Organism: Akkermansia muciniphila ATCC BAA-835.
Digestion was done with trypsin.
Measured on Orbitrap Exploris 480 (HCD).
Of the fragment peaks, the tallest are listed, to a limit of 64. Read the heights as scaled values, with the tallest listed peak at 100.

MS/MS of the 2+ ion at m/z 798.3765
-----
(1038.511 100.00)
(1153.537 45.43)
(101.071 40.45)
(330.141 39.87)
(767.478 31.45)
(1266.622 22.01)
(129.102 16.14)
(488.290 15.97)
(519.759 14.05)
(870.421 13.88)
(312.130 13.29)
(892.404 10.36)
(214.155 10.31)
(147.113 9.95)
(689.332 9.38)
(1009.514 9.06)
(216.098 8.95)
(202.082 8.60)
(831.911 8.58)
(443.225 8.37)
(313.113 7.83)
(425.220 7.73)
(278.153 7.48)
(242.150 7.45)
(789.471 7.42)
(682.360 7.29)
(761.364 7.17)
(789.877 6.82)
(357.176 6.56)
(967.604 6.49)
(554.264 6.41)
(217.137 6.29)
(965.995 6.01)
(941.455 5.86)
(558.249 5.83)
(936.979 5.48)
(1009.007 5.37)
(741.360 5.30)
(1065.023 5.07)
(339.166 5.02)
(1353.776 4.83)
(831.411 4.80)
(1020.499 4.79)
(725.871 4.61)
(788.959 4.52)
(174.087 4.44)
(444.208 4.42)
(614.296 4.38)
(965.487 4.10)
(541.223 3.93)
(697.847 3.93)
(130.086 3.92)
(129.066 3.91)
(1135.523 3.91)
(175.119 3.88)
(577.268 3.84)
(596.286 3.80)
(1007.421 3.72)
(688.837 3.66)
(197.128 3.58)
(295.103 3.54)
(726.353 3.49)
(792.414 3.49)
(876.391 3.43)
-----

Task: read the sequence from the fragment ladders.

In neutral form, the 2+ precursor at m/z 798.3765 has a mass of 1594.738 Da.

y ladder, read from the C-terminal end, beginning with water plus a proton (19.018):
y1 147.113: +128.095 = K
y2 278.153: +131.040 = M
y3 425.220: +147.067 = F
y4 554.264: +129.044 = E
y5 682.360: +128.096 = K
y7 870.421: +188.061 = a gap consistent with G + M, or S + T
y8 941.455: +71.034 = A
y9 1038.511: +97.056 = P
y10 1153.537: +115.026 = D
y11 1266.622: +113.085 = L/I
From: last y ion; to: whole peptide (MH+); difference: 329.12 = unidentified residues

In the b series, reading runs from the N-terminus and begins at a proton (1.007):
b2 202.082: +201.075 = a gap consistent with N + S
b3 330.141: +128.059 = Q
b4 443.225: +113.084 = L/I
b5 558.249: +115.024 = D

Result: <gap 201.075>QLDPA<gap 188.061>KEFMK, incomplete where a mass is shown. Leu and Ile weigh the same, so both are written L.

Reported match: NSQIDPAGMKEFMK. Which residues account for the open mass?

NS weighs 201.075, for the gap of 201.075.
GM weighs 188.062, for the gap of 188.061.
The whole peptide comes to 1594.748 Da, against 1594.738 measured.

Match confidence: 90%
Ion assignments:
101.071	immonium Q
129.066	int. AG
129.102	y1-H2O
130.086	y1-NH3
147.113	y1
174.087	a2
202.082	b2
214.155	int. QI-CO
216.098	int. SQ
242.150	int. QI
278.153	y2
312.130	b3-H2O
313.113	b3-NH3
330.141	b3
357.176	int. QID
425.220	y3
443.225	b4
444.208	int. SQID
519.759	y9^2+
541.223	b5-NH3
554.264	y4
558.249	b5
577.268	y10^2+
614.296	int. PAGMKE
682.360	y5
688.837	y12-H2O^2+
689.332	y12-NH3^2+
697.847	y12^2+
741.360	y13^2+
870.421	y7
941.455	y8
1020.499	y9-H2O
1038.511	y9
1135.523	y10-H2O
1153.537	y10
1266.622	y11